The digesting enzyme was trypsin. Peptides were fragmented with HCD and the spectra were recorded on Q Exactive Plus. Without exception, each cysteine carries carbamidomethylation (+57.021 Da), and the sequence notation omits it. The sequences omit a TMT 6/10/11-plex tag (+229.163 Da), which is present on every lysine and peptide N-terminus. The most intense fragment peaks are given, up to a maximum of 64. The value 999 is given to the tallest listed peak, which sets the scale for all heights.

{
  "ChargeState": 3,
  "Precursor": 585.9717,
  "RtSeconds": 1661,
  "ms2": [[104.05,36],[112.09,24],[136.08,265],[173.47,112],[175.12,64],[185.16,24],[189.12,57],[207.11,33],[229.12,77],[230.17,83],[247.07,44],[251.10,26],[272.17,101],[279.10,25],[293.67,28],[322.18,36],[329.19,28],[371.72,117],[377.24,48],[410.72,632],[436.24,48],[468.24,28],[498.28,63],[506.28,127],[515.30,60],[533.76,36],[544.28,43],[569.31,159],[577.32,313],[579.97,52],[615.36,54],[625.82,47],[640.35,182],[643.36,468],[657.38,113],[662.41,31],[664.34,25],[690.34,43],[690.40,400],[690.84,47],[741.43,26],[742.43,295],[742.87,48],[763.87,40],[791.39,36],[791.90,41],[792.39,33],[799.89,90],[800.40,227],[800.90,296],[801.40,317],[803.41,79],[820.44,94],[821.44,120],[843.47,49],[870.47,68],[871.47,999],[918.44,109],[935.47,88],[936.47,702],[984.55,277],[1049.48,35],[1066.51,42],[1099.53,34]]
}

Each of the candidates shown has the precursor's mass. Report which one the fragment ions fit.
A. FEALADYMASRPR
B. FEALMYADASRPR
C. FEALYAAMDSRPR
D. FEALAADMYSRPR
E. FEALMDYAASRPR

Answer: E (FEALMDYAASRPR). Series b and y, matched ions: 14 for A, 17 for B, 13 for C, 13 for D and 23 for E.

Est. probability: 0.99
Peak assignments: 104.05 -> imm(M) | 112.09 -> imm(R-NH3) | 136.08 -> imm(Y) | 175.12 -> y1 | 230.17 -> tag ion | 247.07 -> int. MD | 251.10 -> int. DY-CO | 272.17 -> y2 | 279.10 -> int. DY | 293.67 -> y5²⁺ | 329.19 -> y6²⁺ | 377.24 -> b1 | 410.72 -> y7²⁺ | 468.24 -> y8²⁺ | 498.28 -> y4-NH3 | 506.28 -> b2 | 515.30 -> y4 | 533.76 -> y9²⁺ | 569.31 -> y5-NH3 | 577.32 -> b3 | 579.97 -> prec-H2O³⁺ | 625.82 -> y11²⁺ | 640.35 -> y6-NH3 | 657.38 -> y6 | 662.41 -> a4 | 690.34 -> y12²⁺ | 690.40 -> b4 | 690.84 -> y12²⁺ iso1 | 742.87 -> b11²⁺ | 791.39 -> b12²⁺ | 791.90 -> b12²⁺ iso1 | 803.41 -> y7-NH3 | 820.44 -> y7 | 821.44 -> b5 | 935.47 -> y8 | 936.47 -> b6 | 1049.48 -> y9-NH3 | 1066.51 -> y9 | 1099.53 -> b7
Further peaks fit a co-eluting peptide: EAGGVVELVA (2+), giving 189.12 -> y2 | 643.36 -> b5 | 742.43 -> b6 | 871.47 -> b7 | 984.55 -> b8